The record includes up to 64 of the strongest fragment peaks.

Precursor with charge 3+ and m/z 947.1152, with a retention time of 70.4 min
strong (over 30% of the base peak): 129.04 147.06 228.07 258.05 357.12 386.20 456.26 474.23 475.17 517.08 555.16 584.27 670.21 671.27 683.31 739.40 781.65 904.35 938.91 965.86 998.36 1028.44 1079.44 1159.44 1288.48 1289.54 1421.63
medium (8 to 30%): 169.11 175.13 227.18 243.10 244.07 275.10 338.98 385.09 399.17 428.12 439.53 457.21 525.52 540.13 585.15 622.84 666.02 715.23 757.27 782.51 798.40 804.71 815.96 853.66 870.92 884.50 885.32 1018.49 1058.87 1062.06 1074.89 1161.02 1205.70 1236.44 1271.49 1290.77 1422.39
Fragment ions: 129.04 y1-H2O | 147.06 y1 | 258.05 y2-NH3 | 275.10 y2 | 357.12 b3 | 385.09 y3-H2O | 386.20 y3-NH3 | 456.26 b4 | 474.23 y4 | 475.17 y4 isotope | 584.27 b5 | 585.15 b5 isotope | 670.21 y6 | 671.27 y6 isotope | 683.31 b6 | 757.27 y13-NH3 2+ or y13-H2O 2+ | 798.40 y7 | 965.86 y17 2+ | 1028.44 y9 | 1079.44 y19 2+ | 1159.44 y10 | 1271.49 y11-NH3 | 1288.48 y11 | 1289.54 y11 isotope
Sequences that fit:
1) VEQVQVPEPESSELEMDDQPVAQQK, 99%
Modifications: none
Formula: C119H191N31O47S
Calculated mass: 2838.3229 Da
Mass error: +0.3 ppm
Bond coverage: 13 of 24
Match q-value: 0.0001
From protein: Uncharacterized protein LOC735156 isoform X1 (dlgap5.L, A0A8J1LF02)
Organism: Xenopus laevis

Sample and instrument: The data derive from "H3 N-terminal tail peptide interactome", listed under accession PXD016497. Sample: Xenopus laevis. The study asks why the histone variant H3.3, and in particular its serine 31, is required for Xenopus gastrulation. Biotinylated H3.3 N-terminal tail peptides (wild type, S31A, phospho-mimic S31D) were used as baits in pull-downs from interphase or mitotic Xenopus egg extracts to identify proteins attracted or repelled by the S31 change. Recorded for this sample: material: egg extract; extract: biotinylated H3.3 N-terminal tail peptide pull-down, streptavidin beads. The protease here was trypsin. Data were collected with HCD fragmentation on Orbitrap Fusion. Fragments were measured at unit resolution, so match them within 0.5 m/z.